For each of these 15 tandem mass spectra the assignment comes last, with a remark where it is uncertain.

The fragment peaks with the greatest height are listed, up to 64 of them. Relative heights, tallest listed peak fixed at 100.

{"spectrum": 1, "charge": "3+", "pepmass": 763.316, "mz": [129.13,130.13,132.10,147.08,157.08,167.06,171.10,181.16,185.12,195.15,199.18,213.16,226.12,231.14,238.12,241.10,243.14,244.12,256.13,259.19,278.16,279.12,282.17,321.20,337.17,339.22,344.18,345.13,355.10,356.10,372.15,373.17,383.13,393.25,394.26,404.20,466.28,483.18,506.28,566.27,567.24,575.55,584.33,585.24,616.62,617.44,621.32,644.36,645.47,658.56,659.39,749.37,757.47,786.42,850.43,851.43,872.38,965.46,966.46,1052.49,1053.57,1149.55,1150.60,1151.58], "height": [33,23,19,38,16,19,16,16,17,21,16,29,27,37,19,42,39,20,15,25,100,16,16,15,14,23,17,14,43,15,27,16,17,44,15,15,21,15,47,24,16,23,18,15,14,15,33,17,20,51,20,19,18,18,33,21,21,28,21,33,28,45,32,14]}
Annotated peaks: 278.16 = y2; 506.28 = y4; 1149.55 = y10; 393.25 = y3; 355.10 = b3-H2O; 241.10 = b2-H2O; 147.08 = y1; 231.14 = a2; 129.13 = y1-H2O; 1052.49 = y9; 850.43 = y7; 621.32 = y5; 1150.60 = y10 13C; 965.46 = y8; 1053.57 = y9 13C; 259.19 = b2; 575.55 = y10^2+; 851.43 = y7 13C; 966.46 = y8 13C; 749.37 = y6; 584.33 = b5-H2O; 757.47 = precursor-H2O^3+; 394.26 = y3 13C; 483.18 = b4-H2O or y8^2+
Proposed peptide: EENQTGPTTT(+79.97)PSDTQDLDMK
Confidence in the match: 0.70
Other contenders: EENQTGPT(+79.97)TTPSDTQDLDMK, 0.15; EENQTGPTT(+79.97)TPSDTQDLDMK, 0.10

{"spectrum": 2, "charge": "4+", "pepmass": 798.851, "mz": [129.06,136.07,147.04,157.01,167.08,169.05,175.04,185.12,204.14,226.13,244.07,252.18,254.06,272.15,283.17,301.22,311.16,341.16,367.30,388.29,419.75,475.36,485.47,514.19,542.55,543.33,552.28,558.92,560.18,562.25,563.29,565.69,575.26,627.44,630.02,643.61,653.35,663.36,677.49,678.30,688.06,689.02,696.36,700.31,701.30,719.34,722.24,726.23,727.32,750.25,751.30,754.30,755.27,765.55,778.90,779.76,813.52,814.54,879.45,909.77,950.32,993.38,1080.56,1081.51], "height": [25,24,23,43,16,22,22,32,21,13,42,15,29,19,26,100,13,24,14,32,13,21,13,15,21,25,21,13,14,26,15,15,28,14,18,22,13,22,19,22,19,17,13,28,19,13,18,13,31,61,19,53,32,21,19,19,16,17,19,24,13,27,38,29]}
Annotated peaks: none made
Proposed peptide: none found

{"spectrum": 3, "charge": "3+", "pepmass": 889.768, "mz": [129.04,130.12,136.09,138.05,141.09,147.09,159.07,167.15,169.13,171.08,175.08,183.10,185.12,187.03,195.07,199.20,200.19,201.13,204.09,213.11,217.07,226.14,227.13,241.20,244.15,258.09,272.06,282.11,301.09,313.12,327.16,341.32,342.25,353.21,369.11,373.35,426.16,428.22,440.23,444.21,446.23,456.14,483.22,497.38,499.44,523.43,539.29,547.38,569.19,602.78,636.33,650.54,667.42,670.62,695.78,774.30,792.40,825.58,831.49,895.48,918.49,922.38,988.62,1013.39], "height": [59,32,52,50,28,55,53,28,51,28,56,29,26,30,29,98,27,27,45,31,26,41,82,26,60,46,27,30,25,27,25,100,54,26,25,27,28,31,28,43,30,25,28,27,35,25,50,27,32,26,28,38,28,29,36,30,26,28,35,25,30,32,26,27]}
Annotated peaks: none made
Proposed peptide: unidentified

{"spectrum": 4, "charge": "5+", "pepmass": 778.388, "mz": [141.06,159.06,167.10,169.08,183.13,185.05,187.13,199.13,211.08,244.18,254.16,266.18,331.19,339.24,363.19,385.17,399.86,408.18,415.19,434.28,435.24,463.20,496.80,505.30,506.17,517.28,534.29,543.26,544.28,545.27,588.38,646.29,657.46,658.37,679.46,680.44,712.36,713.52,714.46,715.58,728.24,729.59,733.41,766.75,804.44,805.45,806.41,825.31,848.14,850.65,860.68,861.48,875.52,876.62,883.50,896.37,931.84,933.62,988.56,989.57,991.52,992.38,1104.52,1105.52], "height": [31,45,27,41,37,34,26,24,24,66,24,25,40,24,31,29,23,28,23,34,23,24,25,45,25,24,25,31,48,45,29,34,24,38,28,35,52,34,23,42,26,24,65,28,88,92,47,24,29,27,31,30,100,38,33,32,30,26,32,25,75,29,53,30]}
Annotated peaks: none made
Proposed peptide: unidentified

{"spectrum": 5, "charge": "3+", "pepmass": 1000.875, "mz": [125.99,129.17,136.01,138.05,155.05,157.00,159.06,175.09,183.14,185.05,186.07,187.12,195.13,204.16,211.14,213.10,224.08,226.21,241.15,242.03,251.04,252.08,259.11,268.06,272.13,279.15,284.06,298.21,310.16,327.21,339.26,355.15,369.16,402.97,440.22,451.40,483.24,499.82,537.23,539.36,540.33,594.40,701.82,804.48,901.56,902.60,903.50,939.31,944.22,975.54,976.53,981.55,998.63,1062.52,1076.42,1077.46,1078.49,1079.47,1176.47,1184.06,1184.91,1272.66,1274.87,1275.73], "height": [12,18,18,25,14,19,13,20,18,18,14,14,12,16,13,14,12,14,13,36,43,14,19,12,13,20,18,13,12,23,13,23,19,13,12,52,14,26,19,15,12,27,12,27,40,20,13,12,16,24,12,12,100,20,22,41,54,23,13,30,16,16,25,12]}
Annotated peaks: none made
Proposed peptide: not identified

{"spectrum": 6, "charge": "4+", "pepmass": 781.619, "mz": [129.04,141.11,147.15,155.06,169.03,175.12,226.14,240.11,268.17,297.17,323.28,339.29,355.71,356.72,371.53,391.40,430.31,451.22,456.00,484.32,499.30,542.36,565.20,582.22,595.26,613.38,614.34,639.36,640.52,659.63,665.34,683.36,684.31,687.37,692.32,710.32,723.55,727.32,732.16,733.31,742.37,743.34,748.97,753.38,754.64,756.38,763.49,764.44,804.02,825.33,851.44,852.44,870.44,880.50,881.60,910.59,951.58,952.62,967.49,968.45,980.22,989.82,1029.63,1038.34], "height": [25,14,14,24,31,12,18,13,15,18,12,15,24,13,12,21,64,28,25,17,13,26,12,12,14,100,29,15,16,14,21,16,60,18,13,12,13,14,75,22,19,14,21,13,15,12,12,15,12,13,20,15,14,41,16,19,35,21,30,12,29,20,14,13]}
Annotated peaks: none made
Proposed peptide: unidentified

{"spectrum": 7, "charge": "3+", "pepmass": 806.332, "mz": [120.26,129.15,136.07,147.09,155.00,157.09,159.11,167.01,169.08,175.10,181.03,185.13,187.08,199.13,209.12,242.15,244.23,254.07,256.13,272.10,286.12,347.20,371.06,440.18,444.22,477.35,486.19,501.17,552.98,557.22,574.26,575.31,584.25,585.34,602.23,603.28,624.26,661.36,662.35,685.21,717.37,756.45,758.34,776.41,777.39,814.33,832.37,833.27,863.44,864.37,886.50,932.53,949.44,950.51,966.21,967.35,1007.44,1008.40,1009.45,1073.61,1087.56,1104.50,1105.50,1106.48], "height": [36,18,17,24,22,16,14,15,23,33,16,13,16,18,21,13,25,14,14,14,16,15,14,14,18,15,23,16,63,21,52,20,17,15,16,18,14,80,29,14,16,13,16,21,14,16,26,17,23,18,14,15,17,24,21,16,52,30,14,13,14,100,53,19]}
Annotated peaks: 1104.50 = y11; 661.36 = y6; 552.98 = y11^2+; 1105.50 = y11 13C; 1007.44 = y10; 574.26 = y5; 120.26 = immonium F; 175.10 = y1; 1008.40 = y10 13C; 662.35 = y6 13C; 950.51 = y9; 863.44 = y8; 209.12 = b2-H2O; 776.41 = y7; 575.31 = y5 13C; 603.28 = y12^2+; 199.13 = a2; 157.09 = y1-H2O; 758.34 = y7-H2O; 286.12 = a3 or y2-NH3; 477.35 = y4; 685.21 = b14-H3PO4^2+
Proposed peptide: EPSS(+79.97)PGTDDVFTPGSSDSPSSQR
Confidence in the match: 0.60
Other contenders: EPS(+79.97)SPGTDDVFTPGSSDSPSSQR, 0.25; EPSSPGTDDVFT(+79.97)PGSSDSPSSQR, 0.10; EPSSPGT(+79.97)DDVFTPGSSDSPSSQR, 0.05

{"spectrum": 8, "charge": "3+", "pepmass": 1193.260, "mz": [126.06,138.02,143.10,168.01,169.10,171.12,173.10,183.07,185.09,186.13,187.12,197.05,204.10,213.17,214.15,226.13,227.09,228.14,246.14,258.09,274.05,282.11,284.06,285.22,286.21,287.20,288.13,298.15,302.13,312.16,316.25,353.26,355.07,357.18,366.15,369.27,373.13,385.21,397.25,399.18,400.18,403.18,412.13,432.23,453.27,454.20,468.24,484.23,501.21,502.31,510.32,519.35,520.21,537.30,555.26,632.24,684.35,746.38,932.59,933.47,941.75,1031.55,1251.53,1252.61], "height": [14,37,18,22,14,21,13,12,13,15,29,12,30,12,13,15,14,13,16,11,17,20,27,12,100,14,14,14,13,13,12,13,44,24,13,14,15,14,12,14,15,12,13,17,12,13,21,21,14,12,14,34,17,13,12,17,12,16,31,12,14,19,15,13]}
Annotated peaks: none made
Proposed peptide: unknown

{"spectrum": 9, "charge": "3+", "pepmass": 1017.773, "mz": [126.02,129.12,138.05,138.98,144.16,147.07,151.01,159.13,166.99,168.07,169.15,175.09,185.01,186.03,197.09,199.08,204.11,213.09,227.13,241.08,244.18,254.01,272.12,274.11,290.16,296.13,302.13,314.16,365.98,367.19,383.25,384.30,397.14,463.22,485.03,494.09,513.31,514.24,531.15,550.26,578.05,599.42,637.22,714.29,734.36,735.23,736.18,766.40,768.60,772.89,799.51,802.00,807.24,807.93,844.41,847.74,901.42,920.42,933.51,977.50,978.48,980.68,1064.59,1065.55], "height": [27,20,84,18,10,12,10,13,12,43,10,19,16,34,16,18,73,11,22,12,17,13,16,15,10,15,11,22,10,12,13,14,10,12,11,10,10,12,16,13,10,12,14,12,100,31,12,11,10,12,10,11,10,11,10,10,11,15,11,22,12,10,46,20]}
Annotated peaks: none made
Proposed peptide: not identified

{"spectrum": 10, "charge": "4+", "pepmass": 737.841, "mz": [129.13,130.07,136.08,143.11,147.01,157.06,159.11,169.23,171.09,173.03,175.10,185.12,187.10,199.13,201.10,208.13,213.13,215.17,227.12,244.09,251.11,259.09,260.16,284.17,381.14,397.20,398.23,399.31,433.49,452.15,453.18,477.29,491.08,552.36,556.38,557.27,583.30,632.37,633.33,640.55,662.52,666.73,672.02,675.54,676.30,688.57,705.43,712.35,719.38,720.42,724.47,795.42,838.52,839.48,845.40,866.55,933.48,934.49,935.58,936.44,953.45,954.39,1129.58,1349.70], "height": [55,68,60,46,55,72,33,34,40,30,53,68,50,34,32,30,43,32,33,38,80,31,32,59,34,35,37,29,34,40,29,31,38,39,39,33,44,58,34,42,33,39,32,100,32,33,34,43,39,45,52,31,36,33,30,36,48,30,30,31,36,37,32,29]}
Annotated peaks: 157.06 = a2; 185.12 = b2; 632.37 = y6; 147.01 = y1; 129.13 = y1-H2O; 583.30 = b6; 712.35 = b7; 953.45 = y9-H3PO4 or b10-H2O; 381.14 = b4; 260.16 = y2; 1129.58 = b12; 795.42 = b8-H2O; 936.44 = y8; 1349.70 = y13-H3PO4
Proposed peptide: SPPVAMETASTGMAAVPDALDHS(+79.97)PSSTLK
Confidence in the match: 0.65
Other contenders: SPPVAMETASTGMAAVPDALDHSPSS(+79.97)TLK, 0.15; SPPVAMETASTGMAAVPDALDHSPS(+79.97)STLK, 0.10; SPPVAMETASTGMAAVPDALDHSPSST(+79.97)LK, 0.05

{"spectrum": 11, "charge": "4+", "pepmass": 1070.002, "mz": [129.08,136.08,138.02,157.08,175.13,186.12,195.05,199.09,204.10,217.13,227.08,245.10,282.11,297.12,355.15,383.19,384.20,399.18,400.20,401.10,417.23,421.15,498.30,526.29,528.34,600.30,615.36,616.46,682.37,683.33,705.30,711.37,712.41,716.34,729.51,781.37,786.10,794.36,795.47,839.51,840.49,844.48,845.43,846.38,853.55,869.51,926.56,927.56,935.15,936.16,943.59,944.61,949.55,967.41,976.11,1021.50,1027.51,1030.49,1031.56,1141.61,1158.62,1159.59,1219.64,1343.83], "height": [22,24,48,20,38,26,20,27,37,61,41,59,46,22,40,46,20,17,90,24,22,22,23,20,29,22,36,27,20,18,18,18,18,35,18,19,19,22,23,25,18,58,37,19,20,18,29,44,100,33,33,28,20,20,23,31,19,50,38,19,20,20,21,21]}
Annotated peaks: none made
Proposed peptide: no reliable match

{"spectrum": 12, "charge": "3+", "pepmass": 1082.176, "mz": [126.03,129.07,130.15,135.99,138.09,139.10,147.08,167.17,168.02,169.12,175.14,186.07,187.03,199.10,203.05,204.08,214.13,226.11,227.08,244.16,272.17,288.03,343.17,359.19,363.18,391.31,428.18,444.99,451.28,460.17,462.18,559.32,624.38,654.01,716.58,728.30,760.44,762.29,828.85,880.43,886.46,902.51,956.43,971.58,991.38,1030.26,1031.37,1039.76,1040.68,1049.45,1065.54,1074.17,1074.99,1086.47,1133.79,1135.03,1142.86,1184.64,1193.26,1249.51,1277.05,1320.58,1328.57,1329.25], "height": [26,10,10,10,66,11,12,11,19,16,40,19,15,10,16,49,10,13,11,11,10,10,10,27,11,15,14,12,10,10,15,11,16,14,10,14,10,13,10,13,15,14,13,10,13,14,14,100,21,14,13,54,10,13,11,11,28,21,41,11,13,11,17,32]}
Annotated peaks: none made
Proposed peptide: none found

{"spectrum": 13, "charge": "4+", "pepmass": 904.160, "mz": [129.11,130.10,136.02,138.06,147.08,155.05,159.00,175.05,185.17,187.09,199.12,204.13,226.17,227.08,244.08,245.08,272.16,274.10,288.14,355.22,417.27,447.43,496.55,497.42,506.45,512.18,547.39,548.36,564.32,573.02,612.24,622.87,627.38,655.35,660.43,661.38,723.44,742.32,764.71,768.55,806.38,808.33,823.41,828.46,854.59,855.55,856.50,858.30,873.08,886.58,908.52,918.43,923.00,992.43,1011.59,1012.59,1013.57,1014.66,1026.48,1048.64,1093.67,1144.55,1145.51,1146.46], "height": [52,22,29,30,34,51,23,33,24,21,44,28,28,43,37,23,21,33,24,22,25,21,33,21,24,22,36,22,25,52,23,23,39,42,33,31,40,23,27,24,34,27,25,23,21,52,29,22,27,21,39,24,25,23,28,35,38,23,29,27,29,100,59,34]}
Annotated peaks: none made
Proposed peptide: no peptide assigned

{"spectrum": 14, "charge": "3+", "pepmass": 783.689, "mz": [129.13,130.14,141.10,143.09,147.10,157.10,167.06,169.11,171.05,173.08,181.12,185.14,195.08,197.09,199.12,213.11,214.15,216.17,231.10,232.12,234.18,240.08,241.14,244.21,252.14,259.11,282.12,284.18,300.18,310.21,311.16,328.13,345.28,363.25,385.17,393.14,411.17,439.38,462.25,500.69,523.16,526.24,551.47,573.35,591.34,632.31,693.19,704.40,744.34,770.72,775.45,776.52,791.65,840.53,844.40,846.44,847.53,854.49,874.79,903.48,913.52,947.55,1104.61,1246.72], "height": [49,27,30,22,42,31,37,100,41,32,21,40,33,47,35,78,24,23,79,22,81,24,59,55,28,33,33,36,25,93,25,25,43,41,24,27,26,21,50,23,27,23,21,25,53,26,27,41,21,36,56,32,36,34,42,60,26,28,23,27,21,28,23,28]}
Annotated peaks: none made
Proposed peptide: not identified

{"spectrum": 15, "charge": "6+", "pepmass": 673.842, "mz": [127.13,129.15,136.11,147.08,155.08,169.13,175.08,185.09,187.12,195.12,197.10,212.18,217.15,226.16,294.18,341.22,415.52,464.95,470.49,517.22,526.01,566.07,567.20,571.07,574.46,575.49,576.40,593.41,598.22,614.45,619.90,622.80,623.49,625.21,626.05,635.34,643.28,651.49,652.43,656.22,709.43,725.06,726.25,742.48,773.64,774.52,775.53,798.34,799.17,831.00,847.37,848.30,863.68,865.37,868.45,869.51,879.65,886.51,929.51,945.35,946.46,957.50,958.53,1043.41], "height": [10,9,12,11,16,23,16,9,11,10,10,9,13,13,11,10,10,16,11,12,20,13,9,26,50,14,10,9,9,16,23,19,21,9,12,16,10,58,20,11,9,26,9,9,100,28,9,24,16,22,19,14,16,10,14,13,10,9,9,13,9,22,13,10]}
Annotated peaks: none made
Proposed peptide: unassigned

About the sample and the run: Sample organism: Mus musculus. Instrument: Orbitrap Fusion Lumos. Fragment m/z values are accurate only to about 0.5.